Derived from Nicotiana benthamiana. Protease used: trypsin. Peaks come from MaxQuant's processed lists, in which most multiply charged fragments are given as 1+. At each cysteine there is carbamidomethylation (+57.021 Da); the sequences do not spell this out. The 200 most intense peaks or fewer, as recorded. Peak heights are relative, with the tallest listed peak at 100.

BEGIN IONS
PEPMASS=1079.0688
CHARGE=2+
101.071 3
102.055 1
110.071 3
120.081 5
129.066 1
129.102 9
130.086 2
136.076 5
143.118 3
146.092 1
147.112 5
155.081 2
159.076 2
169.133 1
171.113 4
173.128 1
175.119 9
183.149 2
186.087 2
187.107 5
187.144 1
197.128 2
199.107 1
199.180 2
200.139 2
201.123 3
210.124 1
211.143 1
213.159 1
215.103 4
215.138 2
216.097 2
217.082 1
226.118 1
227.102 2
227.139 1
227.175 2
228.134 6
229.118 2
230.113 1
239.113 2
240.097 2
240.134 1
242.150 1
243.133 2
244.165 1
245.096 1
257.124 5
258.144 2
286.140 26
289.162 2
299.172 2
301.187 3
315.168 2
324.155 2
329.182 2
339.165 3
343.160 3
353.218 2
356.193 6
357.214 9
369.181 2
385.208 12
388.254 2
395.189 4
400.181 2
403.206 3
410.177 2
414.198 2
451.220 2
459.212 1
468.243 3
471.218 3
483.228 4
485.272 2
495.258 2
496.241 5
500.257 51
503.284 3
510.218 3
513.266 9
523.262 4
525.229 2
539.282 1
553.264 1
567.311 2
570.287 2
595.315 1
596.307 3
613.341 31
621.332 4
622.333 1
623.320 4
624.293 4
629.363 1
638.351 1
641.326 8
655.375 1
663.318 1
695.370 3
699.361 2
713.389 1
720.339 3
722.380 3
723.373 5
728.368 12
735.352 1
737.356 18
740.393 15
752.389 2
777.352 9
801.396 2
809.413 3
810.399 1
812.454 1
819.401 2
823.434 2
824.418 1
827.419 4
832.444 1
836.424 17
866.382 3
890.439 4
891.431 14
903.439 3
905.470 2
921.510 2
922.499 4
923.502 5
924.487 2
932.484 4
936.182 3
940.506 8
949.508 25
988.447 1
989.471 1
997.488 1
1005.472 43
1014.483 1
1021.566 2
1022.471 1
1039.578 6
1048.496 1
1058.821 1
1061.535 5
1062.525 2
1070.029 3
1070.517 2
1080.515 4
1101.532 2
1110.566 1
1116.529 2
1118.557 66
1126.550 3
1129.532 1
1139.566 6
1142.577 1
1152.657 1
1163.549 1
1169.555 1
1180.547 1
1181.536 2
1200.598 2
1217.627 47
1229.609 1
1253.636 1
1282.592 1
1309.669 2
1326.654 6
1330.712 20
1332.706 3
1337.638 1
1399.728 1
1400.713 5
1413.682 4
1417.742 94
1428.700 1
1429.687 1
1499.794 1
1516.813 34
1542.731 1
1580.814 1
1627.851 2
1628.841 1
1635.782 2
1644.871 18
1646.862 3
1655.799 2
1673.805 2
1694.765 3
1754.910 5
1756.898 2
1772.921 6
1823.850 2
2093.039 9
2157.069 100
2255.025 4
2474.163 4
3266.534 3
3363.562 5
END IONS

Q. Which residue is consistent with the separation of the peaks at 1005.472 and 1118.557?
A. The peaks are 113.085 apart, matching leucine or isoleucine (L/I) with residue mass 113.084.

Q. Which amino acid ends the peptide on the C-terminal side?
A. Arginine [R].

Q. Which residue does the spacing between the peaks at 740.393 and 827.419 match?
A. A difference of 87.026 is observed; it matches serine (S), residue mass 87.032.

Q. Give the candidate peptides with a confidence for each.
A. GLDVQQVSLVINYDLPNNR
Reliability: 99%

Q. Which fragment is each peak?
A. 175.119 is y1, 289.162 is y2, 403.206 is y3, 500.257 is y4, 613.341 is y5, 728.368 is y6, 891.431 is y7, 1005.472 is y8, 1118.557 is y9, 1217.627 is y10, 1330.712 is y11, 1417.742 is y12, 1516.813 is y13, 1644.871 is y14, 1772.921 is y15, 171.113 is b2, 286.140 is b3, 385.208 is b4, 513.266 is b5, 641.326 is b6, 740.393 is b7, 827.419 is b8, 940.506 is b9, 1039.578 is b10, 1152.657 is b11, 483.228 is y4-NH3, 988.447 is y8-NH3, 1101.532 is y9-NH3, 1200.598 is y10-NH3, 1399.728 is y12-H2O, 1400.713 is y12-NH3, 1499.794 is y13-NH3, 1627.851 is y14-NH3, 495.258 is b5-H2O, 496.241 is b5-NH3, 623.320 is b6-H2O, 624.293 is b6-NH3, 722.380 is b7-H2O, 723.373 is b7-NH3, 809.413 is b8-H2O, 810.399 is b8-NH3, 922.499 is b9-H2O, 1021.566 is b10-H2O, 143.118 is a2, 258.144 is a3, 357.214 is a4, 485.272 is a5, 173.128 is internal SL-CO, 183.149 is internal LP-CO, 187.107 is internal VS, 200.139 is internal VQ-CO, 201.123 is internal SL, 211.143 is internal LP, 213.159 is internal LV, 215.103 is internal DV, 228.134 is internal VQ, 229.118 is internal LD, 257.124 is internal QQ, 315.168 is internal QVS, 343.160 is internal DVQ, 356.193 is internal VQQ, 471.218 is internal DVQQ, 101.071 is imm Q, 136.076 is imm Y, 923.502 is b9-H2O iso1, 1628.841 is y14-NH3 iso1

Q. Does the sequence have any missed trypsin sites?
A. It has none.